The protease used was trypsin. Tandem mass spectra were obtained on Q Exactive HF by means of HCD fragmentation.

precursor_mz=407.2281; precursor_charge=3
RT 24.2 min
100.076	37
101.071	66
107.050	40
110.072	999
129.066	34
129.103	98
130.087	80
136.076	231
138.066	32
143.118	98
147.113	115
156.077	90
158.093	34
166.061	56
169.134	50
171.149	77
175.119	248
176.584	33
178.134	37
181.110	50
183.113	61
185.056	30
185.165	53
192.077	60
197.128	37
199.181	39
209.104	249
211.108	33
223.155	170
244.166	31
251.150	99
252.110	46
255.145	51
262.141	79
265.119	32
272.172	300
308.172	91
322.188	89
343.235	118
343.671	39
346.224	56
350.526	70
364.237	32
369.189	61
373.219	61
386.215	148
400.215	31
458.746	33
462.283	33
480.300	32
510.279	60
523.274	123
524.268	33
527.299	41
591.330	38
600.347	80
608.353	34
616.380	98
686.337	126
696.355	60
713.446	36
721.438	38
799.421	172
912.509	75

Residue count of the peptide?
A total of 10 residues.

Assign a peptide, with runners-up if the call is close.
VAHILYHNPR
Conf.: 99%

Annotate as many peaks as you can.
- 175.12: y1
- 272.17: y2
- 386.22: y3
- 523.27: y4
- 262.14: y4++
- 686.34: y5
- 343.67: y5++
- 799.42: y6
- 400.22: y6++
- 912.51: y7
- 350.53: y8+++
- 308.17: b3
- 158.09: y1-NH3
- 255.15: y2-NH3
- 369.19: y3-NH3
- 143.12: a2
- 181.11: int. AH-CO
- 209.10: int. AH
- 223.16: int. HI-CO
- 251.15: int. HI
- 252.11: int. HN
- 322.19: int. AHI
- 364.24: int. HIL
- 527.30: int. HILY
- 110.07: immonium H
- 136.08: immonium Y